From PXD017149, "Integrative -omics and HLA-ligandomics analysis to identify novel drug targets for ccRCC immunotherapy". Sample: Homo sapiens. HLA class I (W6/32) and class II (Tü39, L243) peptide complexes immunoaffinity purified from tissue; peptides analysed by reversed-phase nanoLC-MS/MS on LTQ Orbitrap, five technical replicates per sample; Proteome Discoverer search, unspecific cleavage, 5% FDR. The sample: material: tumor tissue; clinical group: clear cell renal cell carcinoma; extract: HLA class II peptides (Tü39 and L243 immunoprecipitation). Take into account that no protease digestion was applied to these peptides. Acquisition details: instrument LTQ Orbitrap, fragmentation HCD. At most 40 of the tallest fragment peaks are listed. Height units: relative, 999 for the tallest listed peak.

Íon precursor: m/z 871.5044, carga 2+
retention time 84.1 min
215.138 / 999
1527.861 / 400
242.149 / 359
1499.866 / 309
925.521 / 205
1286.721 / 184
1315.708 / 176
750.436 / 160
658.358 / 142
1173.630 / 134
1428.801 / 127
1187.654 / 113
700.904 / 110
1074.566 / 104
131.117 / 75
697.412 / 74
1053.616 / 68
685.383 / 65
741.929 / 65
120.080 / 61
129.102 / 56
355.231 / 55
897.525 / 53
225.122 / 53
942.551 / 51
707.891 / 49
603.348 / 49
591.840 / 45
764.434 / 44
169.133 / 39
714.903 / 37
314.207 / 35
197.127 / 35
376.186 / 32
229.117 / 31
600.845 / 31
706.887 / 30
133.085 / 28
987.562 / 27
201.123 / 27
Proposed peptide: LQIWRVEKFDLVPV [almost certain, 99%]
Modified residues: none; Elemental formula: C84H132N20O20; Cleavages seen: 9 of 13; Order not fixed by the main ion series: L1-Q2, W4-R5, V6-E7, P13-V14
Peaks accounted for:
F immonium: 120.08
y2-H2O: 197.13
VE-CO internal: 201.12
y2: 215.14
b2-NH3: 225.12
VE internal: 229.12
b2: 242.15
y3: 314.21
b3: 355.23
FDL internal: 376.19
b9-H2O++: 591.84
b9++: 600.85
b10++: 658.36
y11-H2O++: 685.38
b5: 697.41
b11++: 714.90
y12-H2O++: 741.93
b12++: 764.43
a7: 897.53
b7: 925.52
b8: 1053.62
b10: 1315.71
b11: 1428.80
a12: 1499.87
b12: 1527.86